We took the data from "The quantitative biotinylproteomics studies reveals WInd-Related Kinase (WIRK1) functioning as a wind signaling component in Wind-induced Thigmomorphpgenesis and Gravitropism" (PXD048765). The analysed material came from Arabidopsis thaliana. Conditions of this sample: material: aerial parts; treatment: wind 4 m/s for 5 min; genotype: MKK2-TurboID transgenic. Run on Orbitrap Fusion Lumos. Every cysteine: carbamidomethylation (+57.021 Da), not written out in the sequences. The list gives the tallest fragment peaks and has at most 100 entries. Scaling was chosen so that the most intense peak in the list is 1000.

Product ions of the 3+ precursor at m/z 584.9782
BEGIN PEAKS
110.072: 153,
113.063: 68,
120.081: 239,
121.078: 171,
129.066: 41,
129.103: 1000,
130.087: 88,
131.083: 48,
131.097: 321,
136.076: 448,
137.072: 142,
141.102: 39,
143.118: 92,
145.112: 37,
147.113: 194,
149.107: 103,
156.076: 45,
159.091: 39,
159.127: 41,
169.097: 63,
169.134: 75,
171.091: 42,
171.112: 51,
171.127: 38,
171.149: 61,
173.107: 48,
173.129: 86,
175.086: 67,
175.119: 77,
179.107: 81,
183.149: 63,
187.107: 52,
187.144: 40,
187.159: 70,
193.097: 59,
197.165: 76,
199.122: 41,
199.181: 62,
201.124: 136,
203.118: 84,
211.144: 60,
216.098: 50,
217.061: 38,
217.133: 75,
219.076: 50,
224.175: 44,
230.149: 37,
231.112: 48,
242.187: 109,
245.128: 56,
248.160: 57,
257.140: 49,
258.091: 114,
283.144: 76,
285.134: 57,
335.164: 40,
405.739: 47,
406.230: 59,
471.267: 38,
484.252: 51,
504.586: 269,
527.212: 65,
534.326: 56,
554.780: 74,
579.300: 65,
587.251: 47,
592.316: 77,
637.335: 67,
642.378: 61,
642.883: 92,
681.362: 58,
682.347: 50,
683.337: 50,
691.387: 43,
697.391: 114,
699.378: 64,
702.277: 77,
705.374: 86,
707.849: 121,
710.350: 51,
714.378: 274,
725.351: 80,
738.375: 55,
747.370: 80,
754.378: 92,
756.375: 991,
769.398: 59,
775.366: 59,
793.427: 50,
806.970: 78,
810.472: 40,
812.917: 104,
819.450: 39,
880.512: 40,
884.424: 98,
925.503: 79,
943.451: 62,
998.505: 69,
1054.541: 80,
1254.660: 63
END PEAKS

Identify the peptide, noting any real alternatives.
KLPCSLEDLYKGTTK
Probability correct: 99%
Competing matches: none close

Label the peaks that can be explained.
y1: 147.113
y2: 248.160
y4: 406.230
y5: 534.326
y6: 697.391
y7: 810.472
y7^2: 405.739
y8: 925.503
y9: 1054.541
y11: 1254.660
y12^2: 707.849
y13^2: 756.375
y13^3: 504.586
y14^2: 812.917
b2: 242.187
b8: 943.451
y1-18: 129.103
y1-17: 130.087
y2-18: 230.149
y13-18^2: 747.370
b2-18: 224.175
parent-17^3: 579.300
int PCSLE: 587.251
int PCSLED: 702.277
imm Y: 136.076